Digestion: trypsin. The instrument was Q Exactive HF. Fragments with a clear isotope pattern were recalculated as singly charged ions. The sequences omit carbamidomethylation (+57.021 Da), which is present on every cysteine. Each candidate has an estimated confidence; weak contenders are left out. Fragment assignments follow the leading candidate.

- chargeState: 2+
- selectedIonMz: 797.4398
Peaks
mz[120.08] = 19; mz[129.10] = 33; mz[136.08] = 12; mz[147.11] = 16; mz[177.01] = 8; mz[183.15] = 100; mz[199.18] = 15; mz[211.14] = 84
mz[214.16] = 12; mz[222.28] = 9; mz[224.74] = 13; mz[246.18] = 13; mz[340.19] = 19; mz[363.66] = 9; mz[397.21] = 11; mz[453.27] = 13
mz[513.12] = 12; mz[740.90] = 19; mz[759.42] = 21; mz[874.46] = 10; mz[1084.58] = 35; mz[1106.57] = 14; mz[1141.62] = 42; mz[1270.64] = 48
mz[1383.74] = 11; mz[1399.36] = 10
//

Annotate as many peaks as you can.
- 147.11: y1
- 246.18: y2
- 759.42: y7
- 874.46: y8
- 1084.58: y10
- 1141.62: y11
- 1270.64: y12
- 1383.74: y13
- 740.90: y14^2
- 211.14: b2
- 453.27: b4
- 129.10: y1-H2O
- 183.15: a2
- 340.19: int(PIE)
- 397.21: int(PIEG)

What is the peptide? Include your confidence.
IPIEGPIDGLVDEVK, high, 99%

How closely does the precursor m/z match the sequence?
A theoretical m/z of 797.4403 puts the error at -0.7 ppm.

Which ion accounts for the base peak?
m/z 183.15 is identified as a2, representing the first 2 residues (IP), charge 1+, minus CO.